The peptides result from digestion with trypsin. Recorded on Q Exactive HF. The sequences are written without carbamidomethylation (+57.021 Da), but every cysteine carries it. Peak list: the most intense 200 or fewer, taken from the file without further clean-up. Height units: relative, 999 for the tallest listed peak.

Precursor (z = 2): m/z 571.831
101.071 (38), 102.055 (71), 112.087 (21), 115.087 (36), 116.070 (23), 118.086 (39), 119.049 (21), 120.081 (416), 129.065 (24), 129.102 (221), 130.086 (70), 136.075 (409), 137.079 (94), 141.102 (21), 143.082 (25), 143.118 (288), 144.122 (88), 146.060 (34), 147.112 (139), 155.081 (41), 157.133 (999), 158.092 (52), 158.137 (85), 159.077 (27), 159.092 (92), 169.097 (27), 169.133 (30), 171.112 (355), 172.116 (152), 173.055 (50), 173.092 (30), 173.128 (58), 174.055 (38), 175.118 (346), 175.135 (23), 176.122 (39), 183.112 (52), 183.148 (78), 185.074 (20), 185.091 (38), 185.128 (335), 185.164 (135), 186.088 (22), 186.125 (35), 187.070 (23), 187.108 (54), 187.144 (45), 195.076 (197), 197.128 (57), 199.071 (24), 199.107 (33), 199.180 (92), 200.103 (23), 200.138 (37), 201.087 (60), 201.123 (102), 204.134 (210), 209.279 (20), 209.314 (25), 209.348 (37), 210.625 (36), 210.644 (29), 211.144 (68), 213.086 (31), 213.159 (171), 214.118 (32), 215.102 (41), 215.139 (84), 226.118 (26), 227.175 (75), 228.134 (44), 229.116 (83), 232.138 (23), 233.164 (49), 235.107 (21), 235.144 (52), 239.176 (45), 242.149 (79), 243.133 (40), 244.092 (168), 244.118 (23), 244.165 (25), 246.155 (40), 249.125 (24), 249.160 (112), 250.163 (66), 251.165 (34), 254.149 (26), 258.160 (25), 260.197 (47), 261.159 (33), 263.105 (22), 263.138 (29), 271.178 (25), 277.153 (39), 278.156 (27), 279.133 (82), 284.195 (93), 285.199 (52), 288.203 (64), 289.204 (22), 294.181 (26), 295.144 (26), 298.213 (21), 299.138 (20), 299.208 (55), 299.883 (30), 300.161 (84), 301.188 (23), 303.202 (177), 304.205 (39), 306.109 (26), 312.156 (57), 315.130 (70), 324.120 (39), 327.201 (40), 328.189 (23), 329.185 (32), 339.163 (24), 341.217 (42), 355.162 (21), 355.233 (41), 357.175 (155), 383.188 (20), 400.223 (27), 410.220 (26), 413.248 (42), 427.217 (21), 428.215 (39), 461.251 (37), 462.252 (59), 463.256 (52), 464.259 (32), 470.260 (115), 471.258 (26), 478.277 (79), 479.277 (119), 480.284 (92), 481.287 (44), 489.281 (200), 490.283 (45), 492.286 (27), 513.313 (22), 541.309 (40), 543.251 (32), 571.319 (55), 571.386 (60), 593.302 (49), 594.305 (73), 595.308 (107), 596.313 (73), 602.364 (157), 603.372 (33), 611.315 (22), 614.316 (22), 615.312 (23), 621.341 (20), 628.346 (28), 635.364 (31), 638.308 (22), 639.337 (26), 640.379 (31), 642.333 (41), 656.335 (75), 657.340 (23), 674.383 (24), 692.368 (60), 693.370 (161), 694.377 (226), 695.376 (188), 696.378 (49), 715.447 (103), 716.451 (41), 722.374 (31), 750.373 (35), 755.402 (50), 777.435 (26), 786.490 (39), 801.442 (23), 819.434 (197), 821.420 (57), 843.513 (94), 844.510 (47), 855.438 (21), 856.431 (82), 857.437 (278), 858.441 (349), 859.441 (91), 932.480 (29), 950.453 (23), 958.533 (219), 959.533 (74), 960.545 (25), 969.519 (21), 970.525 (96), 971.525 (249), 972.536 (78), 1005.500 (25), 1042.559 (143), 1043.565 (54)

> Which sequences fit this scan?
ALDGAILWVGK
Estimated confidence: 0.99

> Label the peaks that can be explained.
m/z 129.102: y1-18
m/z 130.086: y1-17
m/z 147.112: y1
m/z 157.133: a2
m/z 158.137: a2 13C
m/z 159.092: immonium W
m/z 185.128: b2
m/z 186.125: y2-18
m/z 187.108: y2-17
m/z 204.134: y2
m/z 242.149: internal-GAI
m/z 244.092: internal-DGA
m/z 298.213: internal-AIL
m/z 303.202: y3
m/z 304.205: y3 13C
m/z 339.163: b4-18
m/z 355.233: internal-GAIL
m/z 357.175: b4
m/z 428.215: b5
m/z 471.258: y9-17^2
m/z 489.281: y4
m/z 490.283: y4 13C
m/z 602.364: y5
m/z 603.372: y5 13C
m/z 715.447: y6
m/z 716.451: y6 13C
m/z 786.490: y7
m/z 843.513: y8
m/z 844.510: y8 13C
m/z 958.533: y9
m/z 959.533: y9 13C

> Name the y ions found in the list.
y1, y2, y3, y4, y5, y6, y7, y8 and y9.